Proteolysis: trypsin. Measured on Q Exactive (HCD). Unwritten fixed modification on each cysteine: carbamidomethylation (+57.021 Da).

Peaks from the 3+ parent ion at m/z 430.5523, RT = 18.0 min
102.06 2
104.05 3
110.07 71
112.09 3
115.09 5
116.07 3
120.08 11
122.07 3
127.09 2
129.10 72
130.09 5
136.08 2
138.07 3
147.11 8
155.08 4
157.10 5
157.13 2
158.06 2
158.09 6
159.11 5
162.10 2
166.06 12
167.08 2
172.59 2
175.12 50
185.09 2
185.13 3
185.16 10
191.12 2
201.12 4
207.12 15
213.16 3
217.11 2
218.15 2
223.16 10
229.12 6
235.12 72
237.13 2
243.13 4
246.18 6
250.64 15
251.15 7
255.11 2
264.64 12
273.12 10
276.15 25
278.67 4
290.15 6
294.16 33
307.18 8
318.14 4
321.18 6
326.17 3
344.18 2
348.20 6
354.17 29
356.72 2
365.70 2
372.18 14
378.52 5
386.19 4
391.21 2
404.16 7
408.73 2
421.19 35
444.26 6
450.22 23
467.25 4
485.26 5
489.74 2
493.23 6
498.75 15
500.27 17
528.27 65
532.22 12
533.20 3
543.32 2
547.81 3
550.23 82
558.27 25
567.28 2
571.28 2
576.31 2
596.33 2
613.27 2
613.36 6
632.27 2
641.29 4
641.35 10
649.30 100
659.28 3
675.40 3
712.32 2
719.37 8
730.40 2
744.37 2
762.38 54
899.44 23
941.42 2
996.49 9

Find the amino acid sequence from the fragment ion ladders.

Precursor record: m/z 430.5523 | charge 3+ | neutral mass 1288.635 Da.

Series: y; read from: C-terminus; start: water plus a proton (19.018):
y1 175.12: +156.10 = R
y2 290.15: +115.03 = D
y3 421.19: +131.04 = M
y4 550.23: +129.04 = E
y5 649.30: +99.07 = V
y6 762.38: +113.08 = L/I
y7 899.44: +137.06 = H
y8 996.49: +97.05 = P
From the final y ion to the whole peptide (MH+): 293.15 = a gap, perhaps H + R

b ladder as read from the N-terminus, with a proton (1.007) as the base:
b(n) 157.10: +156.09 = a gap, perhaps R, or G + V
b(n) 294.16: +137.06 = H
b(n) 391.21: +97.05 = P
b(n) 528.27: +137.06 = H
b(n) 641.35: +113.08 = L/I

The steps fix {156.09}HPHLVEMDR, where a mass stands for residues that they leave open. Mass does not tell L from I, so L stands for either.

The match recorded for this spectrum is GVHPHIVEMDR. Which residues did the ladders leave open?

156.09 = GV (calculated 156.090)
Total: 1288.635 Da calculated, 1288.635 Da from the precursor.

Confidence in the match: firm, 99%
Peak labels: 649.30 -> y5+; 550.23 -> y4+; 129.10 -> a2+; 235.12 -> internal HP; 110.07 -> H immonium; 528.27 -> b5+; 762.38 -> y6+; 175.12 -> y1+; 421.19 -> y3+; 294.16 -> b3+; 276.15 -> b3-H2O+; 558.27 -> b10++; 899.44 -> y7+; 450.22 -> y7++; 500.27 -> a5+; 498.75 -> y8++; 207.12 -> internal HP-CO; 372.18 -> internal HPH; 264.64 -> b5++; 532.22 -> y4-H2O+; 641.35 -> b6+; 273.12 -> y2-NH3+; 223.16 -> internal HI-CO; 185.16 -> internal IV-CO; 996.49 -> y8+; 404.16 -> y3-NH3+; 251.15 -> internal HI; 348.20 -> internal PHI; 321.18 -> b6++; 158.09 -> y1-NH3+; 229.12 -> internal VE; 613.36 -> a6+; 290.15 -> y2+; 157.10 -> b2+; 485.26 -> internal HPHI; 378.52 -> y9+++; 201.12 -> internal VE-CO; 112.09 -> R-NH3 immonium; 104.05 -> M immonium; 213.16 -> internal IV; 533.20 -> y4-NH3+; 744.37 -> y6-H2O+; 102.06 -> E immonium; 391.21 -> b4+; 576.31 -> internal PHIVE; 632.27 -> y5-NH3+; 567.28 -> y9++; 237.13 -> internal VH; 489.74 -> y8-H2O++